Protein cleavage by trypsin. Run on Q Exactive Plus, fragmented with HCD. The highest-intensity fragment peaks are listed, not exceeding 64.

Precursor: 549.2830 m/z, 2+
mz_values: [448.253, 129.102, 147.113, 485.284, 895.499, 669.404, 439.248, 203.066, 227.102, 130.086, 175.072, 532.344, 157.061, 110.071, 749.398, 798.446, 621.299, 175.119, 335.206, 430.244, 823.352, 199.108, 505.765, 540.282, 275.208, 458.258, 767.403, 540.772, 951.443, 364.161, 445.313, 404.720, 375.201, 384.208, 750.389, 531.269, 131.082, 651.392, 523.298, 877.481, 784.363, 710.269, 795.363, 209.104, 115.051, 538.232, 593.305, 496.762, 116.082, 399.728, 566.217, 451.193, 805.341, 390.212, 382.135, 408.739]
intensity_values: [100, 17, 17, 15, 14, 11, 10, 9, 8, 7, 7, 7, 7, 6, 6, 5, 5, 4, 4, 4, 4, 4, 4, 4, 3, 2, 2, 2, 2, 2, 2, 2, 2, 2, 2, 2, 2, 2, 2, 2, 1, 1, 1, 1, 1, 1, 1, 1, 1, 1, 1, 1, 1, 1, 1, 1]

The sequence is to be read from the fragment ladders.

Since the precursor at m/z 549.2830 has charge 2+, its neutral mass is 1096.551 Da.

Series: y; read from: C-terminus; start: water plus a proton (19.018):
y1 147.113: +128.095 = K
y2 275.208: +128.095 = K
y4 445.313: +170.105 = tentatively A + V, or G + L/I, order unknown
y5 532.344: +87.031 = S
y6 669.404: +137.060 = H
y7 798.446: +129.042 = E
y8 895.499: +97.053 = P
From the last y ion to the whole peptide (MH+): 202.06 = tentatively A + M, or D + S, order unknown

In the b series, reading runs from the N-terminus and begins at a proton (1.007):
b2 203.066: +202.059 = tentatively A + M, or D + S, order unknown
b? 566.217: +363.151 = residues left unassigned
b? 710.269: +144.052 = tentatively G + S, order unknown
b? 823.352: +113.083 = L/I
Final b -> MH+ less water: 256.20 = perhaps K + K

b 710.269 plus y 445.313 differs from the neutral mass plus two protons by 57.02 = G

From these steps alone: [202.059]PEHSGLKK. L is written for L/I.

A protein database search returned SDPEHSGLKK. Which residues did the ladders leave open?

Gap 202.059 -> SD (202.059)
Whole peptide: calculated 1096.551 Da, measured 1096.551.

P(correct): 99%
Peaks accounted for:
m/z 110.071: Imm-H
m/z 129.102: y1-H2O
m/z 130.086: y1-NH3
m/z 147.113: y1
m/z 175.072: a2
m/z 199.108: int. PE-CO
m/z 203.066: b2
m/z 227.102: int. PE
m/z 275.208: y2
m/z 335.206: y6++
m/z 364.161: int. PEH
m/z 399.728: y7++
m/z 439.248: y8-H2O++
m/z 445.313: y4
m/z 448.253: y8++
m/z 451.193: int. PEHS
m/z 496.762: y9-H2O++
m/z 505.765: y9++
m/z 532.344: y5
m/z 540.282: prec-H2O++
m/z 540.772: prec-NH3++
m/z 566.217: b5
m/z 621.299: int. PEHSGL
m/z 651.392: y6-H2O
m/z 669.404: y6
m/z 710.269: b7
m/z 795.363: a8
m/z 798.446: y7
m/z 805.341: b8-H2O
m/z 823.352: b8
m/z 877.481: y8-H2O
m/z 895.499: y8